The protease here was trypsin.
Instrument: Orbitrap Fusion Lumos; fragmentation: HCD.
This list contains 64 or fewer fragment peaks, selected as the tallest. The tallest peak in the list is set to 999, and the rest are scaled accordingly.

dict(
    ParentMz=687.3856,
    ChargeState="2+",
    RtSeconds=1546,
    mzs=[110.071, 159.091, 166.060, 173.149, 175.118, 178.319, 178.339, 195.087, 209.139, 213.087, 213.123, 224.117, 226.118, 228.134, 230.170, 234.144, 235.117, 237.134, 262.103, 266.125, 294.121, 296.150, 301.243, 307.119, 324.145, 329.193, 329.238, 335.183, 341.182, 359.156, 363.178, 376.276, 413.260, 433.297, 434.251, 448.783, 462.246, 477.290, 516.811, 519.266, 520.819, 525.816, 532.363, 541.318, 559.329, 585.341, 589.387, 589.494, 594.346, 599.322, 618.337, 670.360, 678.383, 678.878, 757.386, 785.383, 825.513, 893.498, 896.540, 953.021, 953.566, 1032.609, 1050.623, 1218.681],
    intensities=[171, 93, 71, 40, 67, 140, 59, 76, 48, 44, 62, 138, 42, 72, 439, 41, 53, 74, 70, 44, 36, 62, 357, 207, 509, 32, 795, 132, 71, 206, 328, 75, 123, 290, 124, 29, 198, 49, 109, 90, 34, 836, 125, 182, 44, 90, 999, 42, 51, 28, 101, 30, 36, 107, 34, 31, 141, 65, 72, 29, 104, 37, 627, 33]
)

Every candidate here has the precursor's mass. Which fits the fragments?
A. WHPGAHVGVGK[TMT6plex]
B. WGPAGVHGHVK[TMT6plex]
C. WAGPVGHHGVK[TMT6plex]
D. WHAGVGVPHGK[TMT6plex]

Candidate A. b and y ions matched in the spectrum: 14 for A, 2 for B, 3 for C and 6 for D.

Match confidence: 99%
Matched peaks: y4 (589.387), y9++ (525.816), y9 (1050.623), b2 (324.145), tag ion (230.170), int. HPGA (363.178), y2 (433.297), int. PGAHV (462.246), imm H (110.071), y6 (825.513), y3 (532.363), y6++ (413.260), precursor-NH3++ (678.878), y8 (953.566), imm W (159.091), int. PGAHVG (519.266), y1 (376.276), int. HV (237.134), a2 (296.150), int. HP (235.117), y10++ (594.346), y8++ (477.290), int. HV-CO (209.139), b5-H2O++ (266.125), int. PGA (226.118), precursor-H2O++ (678.383), a7 (757.386), b7 (785.383), y7++ (448.783)